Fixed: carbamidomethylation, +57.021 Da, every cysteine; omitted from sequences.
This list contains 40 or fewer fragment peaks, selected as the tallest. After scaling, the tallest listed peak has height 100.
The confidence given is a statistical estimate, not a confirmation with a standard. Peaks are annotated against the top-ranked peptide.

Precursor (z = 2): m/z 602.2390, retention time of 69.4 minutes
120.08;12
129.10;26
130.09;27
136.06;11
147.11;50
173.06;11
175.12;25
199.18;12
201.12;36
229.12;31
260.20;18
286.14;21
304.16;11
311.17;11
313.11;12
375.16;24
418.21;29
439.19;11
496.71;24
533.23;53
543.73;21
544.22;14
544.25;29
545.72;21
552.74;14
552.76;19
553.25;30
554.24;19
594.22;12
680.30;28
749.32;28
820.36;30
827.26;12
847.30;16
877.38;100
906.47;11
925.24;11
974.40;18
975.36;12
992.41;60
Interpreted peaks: 175.12 (y1 +R), 304.16 (y2 +E), 418.21 (y3 +N), 533.23 (y4 +D), 680.30 (y5 +F), 847.30 (y6 +S[Phospho]), 975.36 (y8 +GA), 229.12 (b2 +LD), 286.14 (b3 +G), 749.32 (y6-98), 375.16 (y6-98^2+), 820.36 (y7-98), 877.38 (y8-98), 439.19 (y8-98^2+), 992.41 (y9-98), 496.71 (y9-98^2+), 201.12 (a2), 553.25 (p-98^2+), 173.06 (int. DG), 120.08 (immonium F)
Sequence: LDGAS[Phospho]FDNER, probability 99%
Modified residues: phosphorylation on S5; Elemental formula: C46H71N14O22P; Precursor mass error: +2.4 ppm; Matched intensity: 62%; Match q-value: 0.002; From protein: E3 ubiquitin-protein ligase UBR5 (Ubr5, Q80TP3); Observed mass: 1202.463 Da; Peptide ends: one end was not made by the enzyme

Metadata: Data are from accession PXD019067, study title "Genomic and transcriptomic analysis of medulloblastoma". The sample was sourced from Mus musculus. Recorded for this sample: material: cerebellar neural progenitor cells (primary culture); extract: phosphopeptides. Digestion: trypsin. Measured on LTQ Orbitrap Elite.